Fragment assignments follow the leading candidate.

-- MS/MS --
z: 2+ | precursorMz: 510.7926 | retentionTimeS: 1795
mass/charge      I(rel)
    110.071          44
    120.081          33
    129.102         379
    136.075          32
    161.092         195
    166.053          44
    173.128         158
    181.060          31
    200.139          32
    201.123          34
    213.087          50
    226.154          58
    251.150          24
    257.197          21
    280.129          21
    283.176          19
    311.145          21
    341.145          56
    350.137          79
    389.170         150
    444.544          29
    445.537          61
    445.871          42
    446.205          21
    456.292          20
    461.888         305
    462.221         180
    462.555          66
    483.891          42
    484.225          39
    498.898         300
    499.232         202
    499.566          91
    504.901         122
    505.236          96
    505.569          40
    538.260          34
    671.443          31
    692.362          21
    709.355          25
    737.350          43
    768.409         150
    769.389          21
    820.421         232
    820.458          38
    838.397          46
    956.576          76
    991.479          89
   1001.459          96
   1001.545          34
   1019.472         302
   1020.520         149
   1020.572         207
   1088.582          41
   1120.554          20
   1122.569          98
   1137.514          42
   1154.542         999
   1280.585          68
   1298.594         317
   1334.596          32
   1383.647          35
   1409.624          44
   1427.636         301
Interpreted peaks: 166.053 (y(1)); 173.128 (a(2)); 201.123 (b(2)); 350.137 (y(3)); 671.443 (b(6)); 692.362 (y(6)); 820.458 (y(7)); 1020.572 (prec)
Candidate: SIKKTLPSM[Oxidation], 90%
Mods: oxidation on M9
Chemical formula: C44H81N11O14S
Calculated monoisotopic mass: 1019.5685 Da
Matched intensity: 9%
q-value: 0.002
Protein match: 1-acyl-sn-glycerol-3-phosphate acyltransferase epsilon (AGPAT5, Q9NUQ2)
Protein positions: 317-325
Taxon: Homo sapiens
Measured neutral mass: 1019.571 Da

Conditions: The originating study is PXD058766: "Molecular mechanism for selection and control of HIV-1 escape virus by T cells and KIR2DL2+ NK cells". Species listed for the study: Homo sapiens and Human immunodeficiency virus 1. Sample details: strain: CD4.221-C*12:02; material: B lymphoblastoid cells; treatment: HIV-1 NL4-3 infection; genotype: virus wild type; time: 3 days post infection; extract: HLA class I peptides (W6/32 immunoprecipitation); fraction: odd fraction pool. Protease: none. The peptides were measured on Q Exactive HF.